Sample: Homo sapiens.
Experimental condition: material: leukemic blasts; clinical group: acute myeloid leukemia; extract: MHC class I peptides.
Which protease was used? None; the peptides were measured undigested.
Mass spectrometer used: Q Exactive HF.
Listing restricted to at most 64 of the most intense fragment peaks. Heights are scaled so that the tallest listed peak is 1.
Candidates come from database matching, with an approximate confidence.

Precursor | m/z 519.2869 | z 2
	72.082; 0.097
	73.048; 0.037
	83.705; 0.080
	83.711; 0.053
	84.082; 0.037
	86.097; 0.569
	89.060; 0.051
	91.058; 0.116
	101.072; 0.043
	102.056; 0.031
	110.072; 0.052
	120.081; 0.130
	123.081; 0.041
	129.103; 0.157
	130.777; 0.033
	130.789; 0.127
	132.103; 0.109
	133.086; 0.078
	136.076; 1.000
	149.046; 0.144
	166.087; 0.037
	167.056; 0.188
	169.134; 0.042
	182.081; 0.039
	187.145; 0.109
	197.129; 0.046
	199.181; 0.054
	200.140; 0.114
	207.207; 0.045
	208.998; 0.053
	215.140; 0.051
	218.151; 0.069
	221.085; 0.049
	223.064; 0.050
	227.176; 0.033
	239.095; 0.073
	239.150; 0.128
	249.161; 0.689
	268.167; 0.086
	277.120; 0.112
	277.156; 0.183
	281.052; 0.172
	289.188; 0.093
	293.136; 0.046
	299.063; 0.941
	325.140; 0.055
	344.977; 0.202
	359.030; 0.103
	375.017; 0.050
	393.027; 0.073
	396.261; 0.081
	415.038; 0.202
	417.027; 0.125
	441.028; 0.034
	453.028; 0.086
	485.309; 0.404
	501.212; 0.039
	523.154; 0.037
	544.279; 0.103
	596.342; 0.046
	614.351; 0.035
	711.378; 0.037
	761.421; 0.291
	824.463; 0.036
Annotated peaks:
218.15  y2
289.19  y3
485.31  y5
614.35  y6
761.42  y7
277.16  b2
200.14  y2-H2O
596.34  y6-H2O
249.16  a2
169.13  int(PV-CO)
197.13  int(PV)
268.17  int(PVA)
277.12  int(FE)
396.26  int(PVAK)
72.08  immonium V
84.08  immonium K-NH3
86.10  immonium L/I
102.06  immonium E
120.08  immonium F
136.08  immonium Y
Putative IDs:
- YLFEPVAKA: 99%
PTMs: none; Chemical formula: C51H76N10O13; Precursor mass error: -0.1 ppm; Matched intensity: 49%; Backbone bonds with an ion: 5 of 8; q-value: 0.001; Protein: WD repeat-containing protein 81 (WDR81, Q562E7); Location: 944-952; Protein's organism: Homo sapiens; Measured neutral mass: 1036.559 Da; Residues the ladder does not order: Y1-L2, P5-V6, K8-A9